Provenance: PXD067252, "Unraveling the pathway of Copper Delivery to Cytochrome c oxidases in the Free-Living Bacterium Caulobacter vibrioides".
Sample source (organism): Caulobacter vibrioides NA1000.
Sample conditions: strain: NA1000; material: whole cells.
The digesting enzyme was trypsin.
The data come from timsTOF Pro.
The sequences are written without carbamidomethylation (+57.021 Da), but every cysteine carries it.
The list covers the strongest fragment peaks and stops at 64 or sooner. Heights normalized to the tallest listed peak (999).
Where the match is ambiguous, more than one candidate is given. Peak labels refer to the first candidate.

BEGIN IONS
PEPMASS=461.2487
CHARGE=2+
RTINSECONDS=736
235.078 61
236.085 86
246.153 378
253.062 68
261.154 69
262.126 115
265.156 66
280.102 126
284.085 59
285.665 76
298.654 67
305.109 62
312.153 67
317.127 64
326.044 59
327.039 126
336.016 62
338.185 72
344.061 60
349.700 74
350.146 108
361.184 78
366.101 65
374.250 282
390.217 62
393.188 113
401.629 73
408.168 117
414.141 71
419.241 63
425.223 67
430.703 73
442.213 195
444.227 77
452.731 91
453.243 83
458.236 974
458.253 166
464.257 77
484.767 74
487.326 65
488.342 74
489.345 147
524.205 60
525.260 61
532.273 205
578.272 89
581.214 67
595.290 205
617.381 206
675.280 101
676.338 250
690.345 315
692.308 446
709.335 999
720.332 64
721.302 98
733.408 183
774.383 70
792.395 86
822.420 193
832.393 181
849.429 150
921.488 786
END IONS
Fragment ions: 246.153: y2 | 361.184: y3 | 458.236: y4 | 595.290: y5 | 709.335: y6 | 822.420: y7 | 464.257: b4 | 676.338: b6 | 578.272: y5-NH3 | 692.308: y6-NH3 | 452.731: p-NH3^2 | 921.488: p | 350.146: internal-HPD
Assignment: VINHPDAR
Match confidence: 0.99
Molecular formula: C39H64N14O12
Mass error: +0.0 ppm
Share of listed intensity explained: 48%
Cleavages seen: 6 of 7
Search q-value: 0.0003
Organism: Caulobacter vibrioides
Observed mass: 920.483 Da
Peptide ends: one end was not made by the enzyme
Order taken from the database: A7-R8